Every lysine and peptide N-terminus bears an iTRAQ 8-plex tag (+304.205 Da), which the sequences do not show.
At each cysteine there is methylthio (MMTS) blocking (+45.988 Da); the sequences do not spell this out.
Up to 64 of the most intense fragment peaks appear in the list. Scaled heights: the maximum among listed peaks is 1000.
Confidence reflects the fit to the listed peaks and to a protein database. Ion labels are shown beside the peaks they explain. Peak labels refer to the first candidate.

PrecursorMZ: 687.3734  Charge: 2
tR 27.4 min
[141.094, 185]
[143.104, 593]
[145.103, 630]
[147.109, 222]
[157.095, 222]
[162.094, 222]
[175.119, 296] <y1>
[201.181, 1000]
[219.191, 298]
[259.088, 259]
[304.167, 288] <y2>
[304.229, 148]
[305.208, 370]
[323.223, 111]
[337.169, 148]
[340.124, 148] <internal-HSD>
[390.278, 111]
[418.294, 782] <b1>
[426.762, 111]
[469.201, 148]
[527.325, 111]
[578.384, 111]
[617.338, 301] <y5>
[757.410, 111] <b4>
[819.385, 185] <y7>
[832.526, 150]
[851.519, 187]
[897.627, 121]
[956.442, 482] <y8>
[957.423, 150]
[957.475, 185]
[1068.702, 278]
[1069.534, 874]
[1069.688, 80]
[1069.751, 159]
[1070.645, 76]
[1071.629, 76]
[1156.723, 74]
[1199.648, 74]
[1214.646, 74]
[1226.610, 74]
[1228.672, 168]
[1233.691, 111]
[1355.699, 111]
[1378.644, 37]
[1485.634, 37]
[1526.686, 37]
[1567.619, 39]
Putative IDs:
#1 IHSDLAEER | 95%
Molecular formula: C51[13C]7H96N17[15N]O20
Monoisotopic mass: 1372.7253 Da
Matched intensity: 24%
Bonds covered: 5 of 8
Protein: Desmoglein-2 (DSG2, Q14126)
Observed mass: 1372.732 Da

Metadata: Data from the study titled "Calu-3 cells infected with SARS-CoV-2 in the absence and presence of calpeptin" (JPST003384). Sample source (organism): Homo sapiens. Enzyme used for proteolysis: trypsin. The measurements were made on TripleTOF 5600.